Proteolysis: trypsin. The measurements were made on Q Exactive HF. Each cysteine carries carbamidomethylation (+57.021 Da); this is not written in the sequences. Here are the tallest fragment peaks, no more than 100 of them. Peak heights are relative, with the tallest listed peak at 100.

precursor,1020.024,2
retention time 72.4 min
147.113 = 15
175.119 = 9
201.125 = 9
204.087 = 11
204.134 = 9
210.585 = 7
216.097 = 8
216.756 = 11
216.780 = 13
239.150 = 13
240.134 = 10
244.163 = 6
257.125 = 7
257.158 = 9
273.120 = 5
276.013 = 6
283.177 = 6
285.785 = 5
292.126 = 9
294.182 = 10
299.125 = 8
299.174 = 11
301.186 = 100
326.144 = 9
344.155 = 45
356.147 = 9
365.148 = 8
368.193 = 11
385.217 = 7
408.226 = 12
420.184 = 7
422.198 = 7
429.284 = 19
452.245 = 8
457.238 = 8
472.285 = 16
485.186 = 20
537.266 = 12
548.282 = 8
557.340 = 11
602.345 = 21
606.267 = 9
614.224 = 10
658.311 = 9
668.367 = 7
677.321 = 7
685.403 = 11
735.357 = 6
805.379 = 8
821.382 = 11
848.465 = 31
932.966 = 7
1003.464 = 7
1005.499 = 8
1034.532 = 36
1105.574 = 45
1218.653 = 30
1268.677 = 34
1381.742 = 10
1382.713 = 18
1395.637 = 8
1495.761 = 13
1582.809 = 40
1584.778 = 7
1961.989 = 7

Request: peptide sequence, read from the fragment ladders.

The neutral mass is 2038.033 Da for the 2+ precursor at m/z 1020.024.

From a start of water plus a proton (19.018), the y ions read from the C-terminal end:
y1 147.113: +128.095 = K
y2 204.134: +57.021 = G
y3 301.186: +97.052 = P
y4 429.284: +128.098 = K
y5 557.340: +128.056 = Q
y6 685.403: +128.063 = Q
y7 848.465: +163.062 = Y
y8 1034.532: +186.067 = W
y9 1105.574: +71.042 = A
y10 1218.653: +113.079 = L/I
y12 1495.761: +277.108 = a gap consistent with N + Y
y13 1582.809: +87.048 = S
Between the last y ion and the whole peptide (MH+): 456.23 = a gap of unknown composition

b ions: N-terminus first, starting mass one proton (1.007):
b ion 344.155: +343.148 = a gap of unknown composition
b ion 457.238: +113.083 = L/I
b ion 658.311: +201.073 = a gap consistent with N + S
b ion 821.382: +163.071 = Y
b ion 1005.499: +184.117 = a gap consistent with A + L/I

The complement of y 1495.761 lies 114.02 from b 658.311: N

So far the sequence reads [343.148]LSNYLAWYQQKPGK, with masses in place of the unread parts. Any L could be I.

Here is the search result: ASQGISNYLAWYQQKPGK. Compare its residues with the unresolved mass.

343.148 = ASQG (calculated 343.149)
The peptide's calculated mass is 2038.027 Da.

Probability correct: 98%
Peak assignments: 147.113 -> y1+, 201.125 -> IS internal, 204.134 -> y2+, 216.097 -> SQ internal, 257.125 -> QQ internal, 257.158 -> QK internal, 273.120 -> SQG internal, 283.177 -> y3-H2O+, 292.126 -> YQ internal, 299.174 -> QGI internal, 301.186 -> y3+, 326.144 -> b4-H2O+, 344.155 -> b4+, 365.148 -> SNY internal, 385.217 -> QQK internal, 429.284 -> y4+, 457.238 -> b5+, 548.282 -> YQQK internal, 557.340 -> y5+, 606.267 -> WYQQ internal, 658.311 -> b7+, 668.367 -> y6-NH3+, 685.403 -> y6+, 821.382 -> b8+, 848.465 -> y7+, 1005.499 -> b10+, 1034.532 -> y8+, 1105.574 -> y9+, 1218.653 -> y10+, 1381.742 -> y11+, 1495.761 -> y12+, 1582.809 -> y13+